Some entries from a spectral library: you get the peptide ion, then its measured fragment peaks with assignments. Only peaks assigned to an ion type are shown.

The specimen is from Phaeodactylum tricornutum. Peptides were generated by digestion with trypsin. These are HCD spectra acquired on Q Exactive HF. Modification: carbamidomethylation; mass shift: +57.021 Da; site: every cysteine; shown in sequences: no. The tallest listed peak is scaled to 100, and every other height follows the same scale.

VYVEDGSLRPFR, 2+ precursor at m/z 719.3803
112.088	3	Imm-R-17
136.076	56	Imm-Y
175.119	29	y_1
201.124	4	internal SL
229.119	5	internal VE
235.144	71	a_2
263.139	56	b_2
362.208	6	b_3
402.213	7	y_3-17
407.738	4	y_7-18^2
416.743	100	y_7^2
419.241	28	y_3
474.259	12	y_8^2
558.317	7	y_4-17
588.313	10	y_10^2
669.843	11	y_11^2
670.348	11	y_11^2 13C
671.396	4	y_5-17
710.378	3	precursor-18^2
815.454	14	y_7-17
832.477	7	y_7
930.477	12	y_8-17
1019.519	11	b_9
1058.532	4	y_9-18
1059.529	18	y_9-17
1076.545	5	y_9
1158.590	15	y_10-17
ID confidence: 99%

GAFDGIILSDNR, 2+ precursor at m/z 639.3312
101.071	4	a_2
120.081	100	Imm-F
158.093	6	y_1-17
173.128	7	internal LS-28
175.119	25	y_1
201.123	14	internal LS
230.077	31	internal DN
235.108	5	internal FD-28
263.103	12	internal FD
272.134	5	y_2-17
289.161	38	y_2
491.219	12	y_4
604.301	19	y_5
717.390	32	y_6
830.462	6	y_7
887.490	15	y_8
1002.519	7	y_9
ID confidence: 90%